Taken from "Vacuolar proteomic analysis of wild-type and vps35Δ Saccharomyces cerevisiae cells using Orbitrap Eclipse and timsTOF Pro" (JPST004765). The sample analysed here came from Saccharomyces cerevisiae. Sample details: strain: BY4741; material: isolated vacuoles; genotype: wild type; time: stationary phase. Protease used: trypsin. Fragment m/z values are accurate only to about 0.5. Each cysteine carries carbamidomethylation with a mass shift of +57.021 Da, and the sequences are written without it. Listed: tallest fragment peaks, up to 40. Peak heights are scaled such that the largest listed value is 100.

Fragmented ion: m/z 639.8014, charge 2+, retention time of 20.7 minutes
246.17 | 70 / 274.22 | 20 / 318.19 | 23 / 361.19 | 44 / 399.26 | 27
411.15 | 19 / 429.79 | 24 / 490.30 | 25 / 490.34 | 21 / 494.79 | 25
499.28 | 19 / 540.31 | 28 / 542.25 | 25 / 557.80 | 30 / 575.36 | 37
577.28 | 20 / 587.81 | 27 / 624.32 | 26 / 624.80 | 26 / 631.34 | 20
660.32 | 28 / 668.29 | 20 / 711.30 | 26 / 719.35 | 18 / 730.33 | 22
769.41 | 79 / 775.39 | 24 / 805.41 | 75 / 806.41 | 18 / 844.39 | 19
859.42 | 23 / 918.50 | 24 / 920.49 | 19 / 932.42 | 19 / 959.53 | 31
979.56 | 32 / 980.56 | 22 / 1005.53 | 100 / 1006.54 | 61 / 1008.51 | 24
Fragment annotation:
y4	575.36
y6 +DD	805.41
y7 +I	918.50
y8 +S	1005.53
b2 +SW	274.22
b3 +S	361.19
a2	246.17
y6 isotope	806.41
y8 isotope	1006.54
Sequences that fit: {"SWSIDDEWLK": 0.55}